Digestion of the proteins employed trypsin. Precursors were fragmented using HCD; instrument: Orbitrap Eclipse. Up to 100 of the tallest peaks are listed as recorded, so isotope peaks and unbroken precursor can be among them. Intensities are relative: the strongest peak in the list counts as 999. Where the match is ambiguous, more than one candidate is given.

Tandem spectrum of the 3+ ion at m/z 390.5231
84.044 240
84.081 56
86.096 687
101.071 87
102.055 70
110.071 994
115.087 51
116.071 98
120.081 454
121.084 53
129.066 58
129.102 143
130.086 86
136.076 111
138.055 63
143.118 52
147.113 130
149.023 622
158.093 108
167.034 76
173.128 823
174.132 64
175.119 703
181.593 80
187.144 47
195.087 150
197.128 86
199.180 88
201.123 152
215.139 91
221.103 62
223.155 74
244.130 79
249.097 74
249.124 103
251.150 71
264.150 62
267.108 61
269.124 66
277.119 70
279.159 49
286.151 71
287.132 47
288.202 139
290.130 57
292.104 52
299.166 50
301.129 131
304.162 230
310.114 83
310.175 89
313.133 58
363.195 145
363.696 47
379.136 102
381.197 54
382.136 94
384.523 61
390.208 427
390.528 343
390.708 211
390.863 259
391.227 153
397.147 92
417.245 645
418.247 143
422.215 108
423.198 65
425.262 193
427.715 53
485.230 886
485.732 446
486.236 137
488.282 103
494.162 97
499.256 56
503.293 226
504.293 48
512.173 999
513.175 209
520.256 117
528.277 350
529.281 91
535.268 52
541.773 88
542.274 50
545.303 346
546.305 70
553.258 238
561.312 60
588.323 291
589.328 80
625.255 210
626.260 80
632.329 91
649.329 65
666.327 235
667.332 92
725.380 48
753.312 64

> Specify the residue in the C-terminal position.
Residue: arginine (R).

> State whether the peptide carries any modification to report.
No modification to report.

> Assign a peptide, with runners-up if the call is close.
HGDSDLQLER
Confidence in the match: very strong, 99%

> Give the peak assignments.
175.119 -> y1 | 304.162 -> y2 | 417.245 -> y3 | 545.303 -> y4 | 195.087 -> b2 | 310.114 -> b3 | 397.147 -> b4 | 512.173 -> b5 | 625.255 -> b6 | 313.133 -> b6²⁺ | 753.312 -> b7 | 158.093 -> y1-NH3 | 286.151 -> y2-H2O | 287.132 -> y2-NH3 | 528.277 -> y4-NH3 | 264.150 -> y4-H2O²⁺ | 422.215 -> y7-NH3²⁺ | 292.104 -> b3-H2O | 379.136 -> b4-H2O | 494.162 -> b5-H2O | 384.523 -> parent-H2O³⁺ | 84.044 -> imm(E-H2O) | 86.096 -> imm(L/I) | 101.071 -> imm(Q) | 102.055 -> imm(E) | 110.071 -> imm(H) | 418.247 -> y3+i | 513.175 -> b5+i | 529.281 -> y4-NH3+i | 546.305 -> y4+i | 626.260 -> b6+i

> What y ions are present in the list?
y1, y2, y3 and y4.